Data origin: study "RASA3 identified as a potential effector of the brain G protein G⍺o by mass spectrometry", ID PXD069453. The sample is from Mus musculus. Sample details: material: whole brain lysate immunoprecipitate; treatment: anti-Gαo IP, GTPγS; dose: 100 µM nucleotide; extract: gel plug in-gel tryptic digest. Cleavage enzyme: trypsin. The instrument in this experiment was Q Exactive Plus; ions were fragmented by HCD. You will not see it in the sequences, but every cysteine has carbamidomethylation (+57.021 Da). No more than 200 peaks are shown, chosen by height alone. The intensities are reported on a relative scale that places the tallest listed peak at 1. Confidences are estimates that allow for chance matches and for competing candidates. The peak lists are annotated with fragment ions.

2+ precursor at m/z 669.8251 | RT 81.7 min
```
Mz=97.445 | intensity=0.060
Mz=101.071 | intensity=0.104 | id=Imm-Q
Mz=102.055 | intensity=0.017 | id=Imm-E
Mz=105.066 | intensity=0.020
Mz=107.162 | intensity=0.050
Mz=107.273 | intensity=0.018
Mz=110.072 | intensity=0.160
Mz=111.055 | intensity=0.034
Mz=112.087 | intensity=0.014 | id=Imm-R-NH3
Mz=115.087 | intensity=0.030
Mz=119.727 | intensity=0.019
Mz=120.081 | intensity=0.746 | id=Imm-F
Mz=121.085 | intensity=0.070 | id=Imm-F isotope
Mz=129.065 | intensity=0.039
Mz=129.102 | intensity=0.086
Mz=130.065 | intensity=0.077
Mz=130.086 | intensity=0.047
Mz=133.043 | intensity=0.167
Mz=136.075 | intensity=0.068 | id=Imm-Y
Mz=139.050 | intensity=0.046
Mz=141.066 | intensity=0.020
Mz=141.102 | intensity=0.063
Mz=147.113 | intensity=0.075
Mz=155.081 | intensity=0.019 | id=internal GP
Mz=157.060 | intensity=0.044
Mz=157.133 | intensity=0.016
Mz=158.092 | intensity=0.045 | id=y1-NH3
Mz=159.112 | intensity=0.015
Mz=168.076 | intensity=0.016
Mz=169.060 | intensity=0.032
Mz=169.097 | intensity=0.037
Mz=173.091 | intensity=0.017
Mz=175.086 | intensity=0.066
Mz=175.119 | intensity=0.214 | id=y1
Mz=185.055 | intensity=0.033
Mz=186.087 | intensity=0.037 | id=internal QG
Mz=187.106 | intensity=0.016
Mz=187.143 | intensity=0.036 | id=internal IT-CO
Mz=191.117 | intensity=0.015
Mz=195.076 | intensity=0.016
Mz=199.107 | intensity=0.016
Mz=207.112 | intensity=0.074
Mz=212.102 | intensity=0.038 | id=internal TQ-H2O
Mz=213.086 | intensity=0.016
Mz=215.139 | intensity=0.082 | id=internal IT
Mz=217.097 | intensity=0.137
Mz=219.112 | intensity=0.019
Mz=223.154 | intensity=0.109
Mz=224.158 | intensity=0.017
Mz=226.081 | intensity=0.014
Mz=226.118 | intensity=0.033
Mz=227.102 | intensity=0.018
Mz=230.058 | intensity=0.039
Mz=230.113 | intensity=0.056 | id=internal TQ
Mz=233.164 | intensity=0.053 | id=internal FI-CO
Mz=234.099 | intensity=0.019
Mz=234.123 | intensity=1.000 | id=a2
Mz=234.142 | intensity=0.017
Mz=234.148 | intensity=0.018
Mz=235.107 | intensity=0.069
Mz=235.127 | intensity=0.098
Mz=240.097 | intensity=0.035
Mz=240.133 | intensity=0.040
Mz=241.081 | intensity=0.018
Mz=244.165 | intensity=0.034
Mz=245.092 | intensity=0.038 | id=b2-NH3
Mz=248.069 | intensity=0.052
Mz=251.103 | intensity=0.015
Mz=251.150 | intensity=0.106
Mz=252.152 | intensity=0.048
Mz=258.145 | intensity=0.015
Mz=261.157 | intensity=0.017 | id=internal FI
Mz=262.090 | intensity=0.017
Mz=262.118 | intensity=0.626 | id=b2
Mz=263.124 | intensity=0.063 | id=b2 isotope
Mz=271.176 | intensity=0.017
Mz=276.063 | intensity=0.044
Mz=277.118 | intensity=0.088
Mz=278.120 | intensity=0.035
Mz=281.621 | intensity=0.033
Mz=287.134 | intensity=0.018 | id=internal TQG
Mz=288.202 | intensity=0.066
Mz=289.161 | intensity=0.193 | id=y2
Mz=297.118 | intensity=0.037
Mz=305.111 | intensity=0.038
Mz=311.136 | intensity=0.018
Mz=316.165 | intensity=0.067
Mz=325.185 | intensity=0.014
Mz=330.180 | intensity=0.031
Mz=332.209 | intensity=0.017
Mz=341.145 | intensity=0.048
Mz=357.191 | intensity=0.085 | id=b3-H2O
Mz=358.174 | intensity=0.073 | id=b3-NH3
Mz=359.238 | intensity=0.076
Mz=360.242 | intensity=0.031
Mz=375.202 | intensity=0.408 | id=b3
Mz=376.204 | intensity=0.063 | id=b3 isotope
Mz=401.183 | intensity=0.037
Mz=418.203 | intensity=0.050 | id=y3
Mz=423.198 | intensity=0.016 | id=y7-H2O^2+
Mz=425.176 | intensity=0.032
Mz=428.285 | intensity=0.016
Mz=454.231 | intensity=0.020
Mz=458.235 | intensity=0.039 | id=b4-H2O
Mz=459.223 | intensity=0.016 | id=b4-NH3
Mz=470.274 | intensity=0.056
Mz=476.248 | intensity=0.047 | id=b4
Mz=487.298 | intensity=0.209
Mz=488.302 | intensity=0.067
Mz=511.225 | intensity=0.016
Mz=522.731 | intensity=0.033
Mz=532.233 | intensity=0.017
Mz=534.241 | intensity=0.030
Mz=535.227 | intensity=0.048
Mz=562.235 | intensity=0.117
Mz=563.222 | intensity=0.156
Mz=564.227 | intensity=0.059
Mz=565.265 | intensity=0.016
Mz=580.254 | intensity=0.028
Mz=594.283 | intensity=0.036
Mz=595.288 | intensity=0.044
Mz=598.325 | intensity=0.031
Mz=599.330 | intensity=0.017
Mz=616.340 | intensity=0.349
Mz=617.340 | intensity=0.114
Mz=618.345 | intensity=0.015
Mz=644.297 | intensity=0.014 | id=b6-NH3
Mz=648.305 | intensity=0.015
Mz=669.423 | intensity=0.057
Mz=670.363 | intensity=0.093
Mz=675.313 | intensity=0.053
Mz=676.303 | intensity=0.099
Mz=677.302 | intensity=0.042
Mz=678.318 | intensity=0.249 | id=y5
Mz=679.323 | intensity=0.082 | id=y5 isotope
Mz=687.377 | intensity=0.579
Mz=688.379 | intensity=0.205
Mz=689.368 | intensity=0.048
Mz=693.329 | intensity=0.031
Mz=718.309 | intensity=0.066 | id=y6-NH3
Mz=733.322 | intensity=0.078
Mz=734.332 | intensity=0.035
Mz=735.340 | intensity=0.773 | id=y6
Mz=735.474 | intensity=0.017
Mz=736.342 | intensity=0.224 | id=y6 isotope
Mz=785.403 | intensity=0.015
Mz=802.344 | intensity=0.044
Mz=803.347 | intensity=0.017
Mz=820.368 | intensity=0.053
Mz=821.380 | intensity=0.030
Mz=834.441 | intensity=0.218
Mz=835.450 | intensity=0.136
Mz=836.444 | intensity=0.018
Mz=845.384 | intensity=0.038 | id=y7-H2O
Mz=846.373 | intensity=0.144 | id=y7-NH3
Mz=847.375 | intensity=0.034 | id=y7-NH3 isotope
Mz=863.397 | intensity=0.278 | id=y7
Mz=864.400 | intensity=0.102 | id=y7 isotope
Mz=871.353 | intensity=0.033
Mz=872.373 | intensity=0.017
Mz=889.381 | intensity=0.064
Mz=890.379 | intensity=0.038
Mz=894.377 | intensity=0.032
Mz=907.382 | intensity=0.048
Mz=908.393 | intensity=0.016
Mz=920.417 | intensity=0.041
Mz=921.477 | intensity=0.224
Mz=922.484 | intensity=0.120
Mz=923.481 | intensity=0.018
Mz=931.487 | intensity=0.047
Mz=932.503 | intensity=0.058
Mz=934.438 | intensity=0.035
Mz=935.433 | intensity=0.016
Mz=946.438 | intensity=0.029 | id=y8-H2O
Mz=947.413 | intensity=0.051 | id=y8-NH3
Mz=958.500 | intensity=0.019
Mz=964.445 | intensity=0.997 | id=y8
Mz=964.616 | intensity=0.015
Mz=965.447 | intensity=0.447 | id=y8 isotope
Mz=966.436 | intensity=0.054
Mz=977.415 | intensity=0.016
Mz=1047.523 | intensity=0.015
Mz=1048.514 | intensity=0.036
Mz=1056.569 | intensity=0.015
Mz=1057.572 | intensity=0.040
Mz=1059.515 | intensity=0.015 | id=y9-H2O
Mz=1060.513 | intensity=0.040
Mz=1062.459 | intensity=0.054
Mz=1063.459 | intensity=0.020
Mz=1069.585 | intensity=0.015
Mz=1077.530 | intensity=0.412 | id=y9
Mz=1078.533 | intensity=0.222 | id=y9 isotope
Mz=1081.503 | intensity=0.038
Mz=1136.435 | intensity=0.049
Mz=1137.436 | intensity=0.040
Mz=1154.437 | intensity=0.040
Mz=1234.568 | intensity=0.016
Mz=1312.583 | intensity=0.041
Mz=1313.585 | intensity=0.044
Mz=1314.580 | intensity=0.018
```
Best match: NFITQGPYENR
Probability: 99%
Not ruled out: n/a
Formula: C59H87N17O19
Bonds covered: 8 of 10
Stretches of unproven order: N1-F2, P7-Y8